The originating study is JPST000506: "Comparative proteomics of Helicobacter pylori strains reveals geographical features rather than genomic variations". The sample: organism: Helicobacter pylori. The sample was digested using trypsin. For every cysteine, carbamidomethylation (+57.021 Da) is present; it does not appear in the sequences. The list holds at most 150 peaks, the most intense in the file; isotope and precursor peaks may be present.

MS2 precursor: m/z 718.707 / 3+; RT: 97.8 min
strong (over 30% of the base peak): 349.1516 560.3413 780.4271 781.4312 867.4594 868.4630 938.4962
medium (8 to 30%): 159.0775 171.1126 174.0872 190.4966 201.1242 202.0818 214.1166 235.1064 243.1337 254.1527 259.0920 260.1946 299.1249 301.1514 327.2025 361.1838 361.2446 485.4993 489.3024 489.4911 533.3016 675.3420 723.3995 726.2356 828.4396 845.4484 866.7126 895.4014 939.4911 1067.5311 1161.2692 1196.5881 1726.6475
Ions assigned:
| m/z | ion |
|---|---|
| 260.1946 | y2 |
| 361.2446 | y3 |
| 489.3024 | y4 |
| 560.3413 | y5 |
| 723.3995 | y6 |
| 780.4271 | y7 |
| 867.4594 | y8 |
| 938.4962 | y9 |
| 1067.5311 | y10 |
| 1196.5881 | y11 |
| 202.0818 | b2 |
| 349.1516 | b3 |
| 675.3420 | b6 |
| 845.4484 | b8 |
| 828.4396 | b8-NH3 |
| 174.0872 | a2 |
| 159.0775 | internal-AS |
| 171.1126 | internal-LG |
| 214.1166 | internal-VN |
| 235.1064 | internal-SF |
| 243.1337 | internal-LE |
| 259.0920 | internal-EE |
| 301.1514 | internal-AQT |
| 327.2025 | internal-VNL |
| 361.1838 | internal-FVN |
| 781.4312 | y7 iso1 |
| 868.4630 | y8 iso1 |
| 939.4911 | y9 iso1 |
Sequences that fit:
  NSFVNLLGLEEASGYAQTLK, 0.99
Mods: none | Explained intensity: 84% | Bond coverage: 14 of 19 | From protein: Polyprenyl synthetase family protein (HGK51_04505, A0ABD7CD91) | Species: Helicobacter pylori | Stretches of unproven order: N1-S2, V4-L6, L7-G8, L19-K20